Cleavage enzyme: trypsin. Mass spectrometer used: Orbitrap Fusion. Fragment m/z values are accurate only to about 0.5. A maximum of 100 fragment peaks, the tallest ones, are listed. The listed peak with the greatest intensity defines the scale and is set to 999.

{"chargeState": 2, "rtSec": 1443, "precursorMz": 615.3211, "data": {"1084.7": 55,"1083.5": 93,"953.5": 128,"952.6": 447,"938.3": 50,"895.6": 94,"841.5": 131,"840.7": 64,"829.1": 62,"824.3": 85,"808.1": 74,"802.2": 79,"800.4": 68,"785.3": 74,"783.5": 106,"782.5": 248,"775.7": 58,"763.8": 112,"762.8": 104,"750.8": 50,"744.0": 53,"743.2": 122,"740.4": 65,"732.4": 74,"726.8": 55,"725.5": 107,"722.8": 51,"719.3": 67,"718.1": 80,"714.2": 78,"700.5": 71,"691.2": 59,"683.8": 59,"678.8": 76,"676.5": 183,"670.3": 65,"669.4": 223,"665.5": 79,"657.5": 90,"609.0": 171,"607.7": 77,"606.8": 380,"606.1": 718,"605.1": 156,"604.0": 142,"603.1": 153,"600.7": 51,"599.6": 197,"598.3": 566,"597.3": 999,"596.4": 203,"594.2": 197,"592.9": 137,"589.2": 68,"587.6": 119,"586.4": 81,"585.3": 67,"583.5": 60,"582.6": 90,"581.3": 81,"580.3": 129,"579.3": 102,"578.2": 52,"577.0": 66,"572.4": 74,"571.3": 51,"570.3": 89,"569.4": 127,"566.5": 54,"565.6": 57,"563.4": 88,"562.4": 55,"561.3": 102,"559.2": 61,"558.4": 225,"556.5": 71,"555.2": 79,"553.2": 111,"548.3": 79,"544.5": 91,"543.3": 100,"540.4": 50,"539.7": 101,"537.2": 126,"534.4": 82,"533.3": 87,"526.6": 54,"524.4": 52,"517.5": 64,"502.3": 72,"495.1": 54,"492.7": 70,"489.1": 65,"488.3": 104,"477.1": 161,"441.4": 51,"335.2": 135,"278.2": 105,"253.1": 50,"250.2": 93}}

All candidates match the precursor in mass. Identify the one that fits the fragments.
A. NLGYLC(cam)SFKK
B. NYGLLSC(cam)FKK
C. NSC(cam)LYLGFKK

B, that is, NYGLLSC(cam)FKK.

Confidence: 99%
Peak identities:
| m/z | ion |
|---|---|
| 250.2 | a2 |
| 278.2 | b2 |
| 335.2 | b3 |
| 477.1 | y8++ |
| 543.3 | b5-H2O |
| 558.4 | y9++ |
| 561.3 | b5 |
| 582.6 | y4 |
| 606.1 | prec-H2O++ |
| 669.4 | y5 |
| 670.3 | y5 13C |
| 782.5 | y6 |
| 783.5 | y6 13C |
| 895.6 | y7 |
| 952.6 | y8 |
| 953.5 | y8 13C |
| 1083.5 | b9 |
| 1084.7 | b9 13C |